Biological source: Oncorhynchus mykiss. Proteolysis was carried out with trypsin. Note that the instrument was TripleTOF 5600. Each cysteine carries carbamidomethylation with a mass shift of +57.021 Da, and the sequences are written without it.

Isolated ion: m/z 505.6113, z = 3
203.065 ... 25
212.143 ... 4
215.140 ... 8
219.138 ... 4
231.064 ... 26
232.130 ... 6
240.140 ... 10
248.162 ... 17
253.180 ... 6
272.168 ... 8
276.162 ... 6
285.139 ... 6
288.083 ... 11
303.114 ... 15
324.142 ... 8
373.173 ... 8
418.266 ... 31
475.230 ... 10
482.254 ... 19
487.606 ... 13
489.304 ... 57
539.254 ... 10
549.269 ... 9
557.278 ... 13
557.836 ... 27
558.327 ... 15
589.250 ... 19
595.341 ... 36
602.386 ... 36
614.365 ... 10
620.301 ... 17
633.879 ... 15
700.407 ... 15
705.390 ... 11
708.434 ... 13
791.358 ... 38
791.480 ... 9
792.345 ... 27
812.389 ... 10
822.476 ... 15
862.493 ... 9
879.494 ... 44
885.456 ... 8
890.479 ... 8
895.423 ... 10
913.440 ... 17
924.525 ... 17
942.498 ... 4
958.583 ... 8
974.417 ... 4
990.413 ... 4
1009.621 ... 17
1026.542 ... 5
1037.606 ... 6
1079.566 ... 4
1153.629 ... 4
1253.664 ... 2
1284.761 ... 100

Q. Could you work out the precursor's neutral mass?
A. Computed: 1513.812 Da. Method: (m/z − 1.00728) × 3.

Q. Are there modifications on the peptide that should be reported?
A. Nope.

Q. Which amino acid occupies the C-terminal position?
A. Lysine, symbol K.

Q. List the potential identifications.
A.
* DDGIRPGTTLAGLTK | firm, 99%

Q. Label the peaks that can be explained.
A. a2 203.065, internal TL 215.140, b2 231.064, y2 248.162, b3 288.083, y4 418.266, y5 489.304, b5-H2O 539.254, b5 557.278, y11++ 557.836, y6 602.386, y12++ 614.365, y13-H2O++ 633.879, y14++ 700.407, b8 812.389, b9-H2O 895.423, b9 913.440, b11-H2O 1079.566, y13 1284.761

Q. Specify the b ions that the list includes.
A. b2, b3, b5, b8 and b9.

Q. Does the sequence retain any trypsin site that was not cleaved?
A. Zero missed sites.

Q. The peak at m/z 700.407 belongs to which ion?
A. You are looking at y14++ at m/z 700.407, which corresponds to the last 14 residues (DGIRPGTTLAGLTK), charge 2+.

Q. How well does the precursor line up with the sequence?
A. Compared with the calculated m/z (505.6106), the error amounts to +1.4 ppm.